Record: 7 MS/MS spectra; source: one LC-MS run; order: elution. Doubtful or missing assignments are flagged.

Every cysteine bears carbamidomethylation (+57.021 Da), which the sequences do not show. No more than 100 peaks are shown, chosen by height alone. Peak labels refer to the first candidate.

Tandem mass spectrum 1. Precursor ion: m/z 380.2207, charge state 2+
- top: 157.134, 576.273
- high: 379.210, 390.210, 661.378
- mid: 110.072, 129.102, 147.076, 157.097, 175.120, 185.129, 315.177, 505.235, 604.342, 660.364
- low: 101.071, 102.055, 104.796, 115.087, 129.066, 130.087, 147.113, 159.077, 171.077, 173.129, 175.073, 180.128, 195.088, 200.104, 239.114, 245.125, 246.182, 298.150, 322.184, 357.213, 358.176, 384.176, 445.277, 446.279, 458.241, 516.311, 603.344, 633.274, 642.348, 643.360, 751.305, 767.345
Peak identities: 660.364 -> y7, 129.102 -> a2, 157.097 -> b2, 603.344 -> y6, 246.182 -> y2, 516.311 -> y5, 642.348 -> y7-H2O, 147.113 -> y1, 130.087 -> y1-NH3
Proposed sequence: VGSVGNVK
Confidence: probable, 90%
Error: -2.4 ppm | From protein: HDC18414 (HDC18414, Q6IIF5) | Species: Drosophila melanogaster | Observed mass: 758.427 Da

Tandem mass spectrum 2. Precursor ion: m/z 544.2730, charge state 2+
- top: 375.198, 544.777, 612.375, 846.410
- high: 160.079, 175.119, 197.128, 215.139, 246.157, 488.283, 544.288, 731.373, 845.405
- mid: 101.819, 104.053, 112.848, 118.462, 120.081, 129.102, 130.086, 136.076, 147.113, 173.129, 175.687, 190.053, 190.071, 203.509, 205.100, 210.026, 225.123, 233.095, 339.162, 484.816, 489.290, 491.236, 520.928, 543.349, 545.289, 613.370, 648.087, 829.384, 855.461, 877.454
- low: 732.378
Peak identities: 375.198 -> y3, 731.373 -> y6, 246.157 -> y2, 215.139 -> a2, 175.119 -> y1, 488.283 -> y4, 845.405 -> y7, 225.123 -> b2-H2O, 339.162 -> b3-H2O, 489.290 -> y4 isotope, 732.378 -> y6 isotope
Proposed sequence: ELNNEIEAR
Confidence: probable, 95%
Error: +0.8 ppm | From protein: AT22944p (tous, Q8IHA3) | Species: Drosophila melanogaster | Observed mass: 1086.531 Da

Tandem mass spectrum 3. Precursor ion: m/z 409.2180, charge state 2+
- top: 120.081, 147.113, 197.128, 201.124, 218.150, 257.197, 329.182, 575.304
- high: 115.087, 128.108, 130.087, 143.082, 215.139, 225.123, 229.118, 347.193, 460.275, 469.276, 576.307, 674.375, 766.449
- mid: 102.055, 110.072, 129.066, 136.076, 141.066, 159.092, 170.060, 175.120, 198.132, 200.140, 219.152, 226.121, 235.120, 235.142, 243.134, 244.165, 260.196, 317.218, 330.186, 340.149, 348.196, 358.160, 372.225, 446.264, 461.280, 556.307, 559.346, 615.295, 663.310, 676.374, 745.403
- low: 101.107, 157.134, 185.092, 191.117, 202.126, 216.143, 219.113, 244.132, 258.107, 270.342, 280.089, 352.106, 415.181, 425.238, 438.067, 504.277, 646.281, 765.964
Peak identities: 575.304 -> y5, 147.113 -> y1, 329.182 -> y3-H2O, 201.124 -> y2-NH3, 218.150 -> y2, 576.307 -> y5 isotope, 347.193 -> y3, 130.087 -> y1-NH3, 215.139 -> a2, 225.123 -> b2-H2O, 460.275 -> y4, 330.186 -> y3-H2O isotope, 358.160 -> b3, 340.149 -> b3-H2O, 461.280 -> y4 isotope, 348.196 -> y3 isotope, 102.055 -> a1, 243.134 -> b2, 219.152 -> y2 isotope, 200.140 -> y2-H2O, 216.143 -> a2 isotope, 101.107 -> immonium K, 202.126 -> y2-NH3 isotope
Proposed sequence: ELDIEAK
Confidence: probable, 85%
Error: -1.8 ppm | From protein: Male fertility factor kl3 (kl-3, A8Y5B7) | Species: Drosophila melanogaster | Observed mass: 816.421 Da
Probably mixed in: AADLEGLK (2+), giving 143.082 -> b2, 258.107 -> b3, 260.196 -> y2, 317.218 -> y3, 446.264 -> y4, 559.346 -> y5, 674.375 -> y6

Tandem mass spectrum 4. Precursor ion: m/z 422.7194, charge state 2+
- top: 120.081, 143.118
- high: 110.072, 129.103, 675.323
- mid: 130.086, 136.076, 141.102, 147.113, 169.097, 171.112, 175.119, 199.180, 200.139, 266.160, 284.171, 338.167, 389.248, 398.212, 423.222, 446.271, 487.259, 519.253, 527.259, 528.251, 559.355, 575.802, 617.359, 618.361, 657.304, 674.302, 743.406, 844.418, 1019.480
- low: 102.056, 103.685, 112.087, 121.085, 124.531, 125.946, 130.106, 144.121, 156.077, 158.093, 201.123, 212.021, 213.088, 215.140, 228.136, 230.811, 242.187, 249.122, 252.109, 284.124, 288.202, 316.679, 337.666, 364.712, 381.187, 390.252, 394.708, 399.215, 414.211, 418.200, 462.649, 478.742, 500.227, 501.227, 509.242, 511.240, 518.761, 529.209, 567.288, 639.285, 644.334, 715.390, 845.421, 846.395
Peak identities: 143.118 -> a2, 120.081 -> immonium F, 129.103 -> y1-H2O, 110.072 -> immonium H, 147.113 -> y1, 284.171 -> y2, 171.112 -> b2, 398.212 -> y3, 266.160 -> y2-H2O, 657.304 -> y5-NH3, 527.259 -> y4, 130.086 -> y1-NH3, 252.109 -> int(NH), 130.106 -> y1-H2O isotope, 399.215 -> y3 isotope, 337.666 -> y5++, 509.242 -> y4-H2O, 144.121 -> a2 isotope, 381.187 -> y3-NH3, 121.085 -> immonium F isotope, 102.056 -> immonium E
Proposed sequence: GLFENHK
Confidence: probable, 85%
Error: +0.4 ppm | From protein: Dynein heavy chain at 16F (Dhc16F, Q9VWZ3) | Species: Drosophila melanogaster | Observed mass: 843.424 Da

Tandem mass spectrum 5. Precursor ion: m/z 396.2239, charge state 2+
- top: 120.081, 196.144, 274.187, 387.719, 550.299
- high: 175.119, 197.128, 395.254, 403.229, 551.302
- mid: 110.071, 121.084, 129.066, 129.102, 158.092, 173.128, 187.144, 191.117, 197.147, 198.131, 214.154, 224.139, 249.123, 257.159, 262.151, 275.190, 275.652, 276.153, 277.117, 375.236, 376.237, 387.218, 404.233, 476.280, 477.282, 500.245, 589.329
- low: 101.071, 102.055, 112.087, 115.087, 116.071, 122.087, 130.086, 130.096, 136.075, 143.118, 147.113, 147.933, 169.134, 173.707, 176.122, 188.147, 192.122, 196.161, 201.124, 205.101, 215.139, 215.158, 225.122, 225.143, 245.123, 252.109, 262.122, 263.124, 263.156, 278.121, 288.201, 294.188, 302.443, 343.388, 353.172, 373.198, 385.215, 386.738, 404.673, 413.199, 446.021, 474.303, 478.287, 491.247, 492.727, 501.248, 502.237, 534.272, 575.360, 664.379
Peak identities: none made
Proposed sequence: unassigned
Observed mass: 790.433 Da

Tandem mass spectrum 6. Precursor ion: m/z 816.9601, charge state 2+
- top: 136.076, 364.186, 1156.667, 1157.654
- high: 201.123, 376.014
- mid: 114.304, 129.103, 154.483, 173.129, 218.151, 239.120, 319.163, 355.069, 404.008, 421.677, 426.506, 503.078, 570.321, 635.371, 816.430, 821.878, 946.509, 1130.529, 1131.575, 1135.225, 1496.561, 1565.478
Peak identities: 1156.667 -> y11, 364.186 -> b3, 136.076 -> immonium Y, 201.123 -> b2, 173.129 -> a2, 946.509 -> y9, 570.321 -> y11-NH3++, 129.103 -> y1-H2O, 635.371 -> y12++
Proposed sequence: SLYLPLTQVEATAVK
Confidence: likely, 65%
Observed mass: 1631.906 Da

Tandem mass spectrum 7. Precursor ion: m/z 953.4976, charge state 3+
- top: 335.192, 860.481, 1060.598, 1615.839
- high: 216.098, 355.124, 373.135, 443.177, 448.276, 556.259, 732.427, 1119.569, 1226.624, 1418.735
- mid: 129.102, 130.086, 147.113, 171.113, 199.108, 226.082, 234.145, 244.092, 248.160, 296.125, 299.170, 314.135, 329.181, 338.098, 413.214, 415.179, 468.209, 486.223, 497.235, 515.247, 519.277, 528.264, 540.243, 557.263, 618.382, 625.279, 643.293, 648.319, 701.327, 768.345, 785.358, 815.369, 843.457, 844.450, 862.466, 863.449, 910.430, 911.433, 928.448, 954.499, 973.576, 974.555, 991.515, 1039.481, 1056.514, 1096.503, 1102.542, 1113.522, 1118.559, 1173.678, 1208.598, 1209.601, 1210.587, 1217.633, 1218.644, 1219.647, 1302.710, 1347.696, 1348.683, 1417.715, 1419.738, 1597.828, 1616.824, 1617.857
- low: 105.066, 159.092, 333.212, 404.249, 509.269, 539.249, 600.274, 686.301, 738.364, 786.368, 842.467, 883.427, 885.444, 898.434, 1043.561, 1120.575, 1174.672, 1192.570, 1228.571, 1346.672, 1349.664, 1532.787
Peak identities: none made
Proposed sequence: no peptide assigned
Observed mass: 2857.471 Da
Part of the spectrum fits: ENELAEVQQTLEDAVSK (2+), giving 147.113 -> y1, 234.145 -> y2, 244.092 -> b2, 333.212 -> y3, 373.135 -> b3, 404.249 -> y4, 486.223 -> b4, 519.277 -> y5, 648.319 -> y6, 686.301 -> b6, 1217.633 -> y11, 1346.672 -> y12, 1417.715 -> y13

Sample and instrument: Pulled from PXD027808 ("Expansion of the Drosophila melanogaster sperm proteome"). Origin (species): Drosophila melanogaster. Sample conditions: strain: w1118; material: sperm from seminal vesicles; time: 7 days old; medium: cornmeal medium. Proteolytic enzyme: trypsin. Acquired on Q Exactive.